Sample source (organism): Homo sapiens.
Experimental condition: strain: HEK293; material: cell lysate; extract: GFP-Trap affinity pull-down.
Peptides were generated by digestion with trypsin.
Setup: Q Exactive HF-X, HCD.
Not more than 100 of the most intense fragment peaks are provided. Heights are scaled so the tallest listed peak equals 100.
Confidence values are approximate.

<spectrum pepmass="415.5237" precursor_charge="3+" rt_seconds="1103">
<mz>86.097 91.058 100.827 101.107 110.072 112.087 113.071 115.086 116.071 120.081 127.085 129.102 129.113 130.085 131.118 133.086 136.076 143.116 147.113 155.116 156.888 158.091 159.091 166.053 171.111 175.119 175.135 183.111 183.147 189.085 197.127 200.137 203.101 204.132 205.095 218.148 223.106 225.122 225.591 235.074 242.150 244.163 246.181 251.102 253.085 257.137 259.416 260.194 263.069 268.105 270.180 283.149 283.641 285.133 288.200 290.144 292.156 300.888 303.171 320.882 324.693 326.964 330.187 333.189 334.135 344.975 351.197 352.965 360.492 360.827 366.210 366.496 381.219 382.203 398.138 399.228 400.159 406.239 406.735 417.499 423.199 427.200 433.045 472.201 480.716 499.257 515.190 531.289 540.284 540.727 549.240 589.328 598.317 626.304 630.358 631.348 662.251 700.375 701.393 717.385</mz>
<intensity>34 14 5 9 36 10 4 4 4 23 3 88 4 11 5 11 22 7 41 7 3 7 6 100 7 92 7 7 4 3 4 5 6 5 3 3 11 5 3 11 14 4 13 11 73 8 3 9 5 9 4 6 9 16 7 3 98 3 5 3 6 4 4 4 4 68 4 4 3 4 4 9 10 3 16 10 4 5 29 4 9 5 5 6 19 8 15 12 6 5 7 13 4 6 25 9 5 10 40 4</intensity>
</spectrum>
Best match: FHDFDHRDR
Conf.: firm
Modified residues: none
Intensity explained: 28%
Measured neutral mass: 1243.549 Da
Labelled peaks:
  175.12 y1 +R
  290.14 y2 +D
  292.16 y4 2+ +HR
  423.20 y6 2+ +FD
  480.72 y7 2+ +D
  549.24 y8 2+ +H
  366.50 y8 3+
  285.13 b2 +FH
  400.16 b3 +D
  662.25 b5 +FD
  158.09 y1-NH3
  283.15 y4-H2O 2+
  283.64 y4-NH3 2+
  472.20 y7-NH3 2+
  540.73 y8-NH3 2+
  257.14 a2
  110.07 H immonium
  112.09 R-NH3 immonium
  120.08 F immonium
  129.11 R immonium